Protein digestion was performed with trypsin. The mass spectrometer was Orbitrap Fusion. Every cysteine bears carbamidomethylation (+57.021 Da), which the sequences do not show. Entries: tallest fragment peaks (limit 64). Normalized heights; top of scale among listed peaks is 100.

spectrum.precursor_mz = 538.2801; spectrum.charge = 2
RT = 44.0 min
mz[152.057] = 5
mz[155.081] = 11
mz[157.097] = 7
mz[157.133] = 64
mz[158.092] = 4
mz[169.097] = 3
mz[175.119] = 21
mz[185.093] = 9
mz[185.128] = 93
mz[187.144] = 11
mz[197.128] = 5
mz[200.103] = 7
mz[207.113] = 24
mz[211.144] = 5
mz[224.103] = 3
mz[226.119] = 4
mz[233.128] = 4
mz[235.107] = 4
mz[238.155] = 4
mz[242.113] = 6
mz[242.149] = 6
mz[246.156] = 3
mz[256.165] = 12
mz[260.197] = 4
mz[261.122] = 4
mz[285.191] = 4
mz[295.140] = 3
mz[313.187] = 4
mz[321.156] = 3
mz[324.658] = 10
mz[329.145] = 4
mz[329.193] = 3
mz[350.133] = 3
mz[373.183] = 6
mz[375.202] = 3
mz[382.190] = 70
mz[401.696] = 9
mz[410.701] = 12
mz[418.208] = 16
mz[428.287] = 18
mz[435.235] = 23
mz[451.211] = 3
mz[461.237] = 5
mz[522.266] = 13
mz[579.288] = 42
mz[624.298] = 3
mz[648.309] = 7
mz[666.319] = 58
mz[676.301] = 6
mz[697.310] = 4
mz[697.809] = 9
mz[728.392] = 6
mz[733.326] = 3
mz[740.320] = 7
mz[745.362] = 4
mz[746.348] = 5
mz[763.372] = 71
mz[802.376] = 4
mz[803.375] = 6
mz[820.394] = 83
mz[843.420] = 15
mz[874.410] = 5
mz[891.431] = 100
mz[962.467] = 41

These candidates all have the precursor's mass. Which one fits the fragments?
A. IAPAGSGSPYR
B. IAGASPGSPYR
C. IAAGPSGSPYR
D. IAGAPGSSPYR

C, which is IAAGPSGSPYR. Tally of matched b and y ions: 8 for A, 11 for B, 14 for C and 11 for D.

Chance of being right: 0.99
Matched peaks:
- internal-GP, 155.081
- internal-PS-CO, 157.097
- a2, 157.133
- y1-NH3, 158.092
- y1, 175.119
- internal-PS, 185.093
- b2, 185.128
- internal-AAG, 200.103
- internal-GPS-H2O, 224.103
- internal-AGP, 226.119
- internal-PY-CO, 233.128
- b3-H2O, 238.155
- internal-GPS, 242.113
- b3, 256.165
- internal-PY, 261.122
- a4, 285.191
- b4, 313.187
- y2-NH3, 321.156
- y6-H2O++, 324.658
- internal-PSGS, 329.145
- y7-H2O++, 373.183
- y7++, 382.190
- y8-H2O++, 401.696
- y8++, 410.701
- y3-NH3, 418.208
- y3, 435.235
- y4, 522.266
- y5, 579.288
- y6-H2O, 648.309
- y6, 666.319
- y7-H2O, 745.362
- y7-NH3, 746.348
- y7, 763.372
- y8-H2O, 802.376
- y8-NH3, 803.375
- y8, 820.394
- y9-NH3, 874.410
- y9, 891.431
- y10, 962.467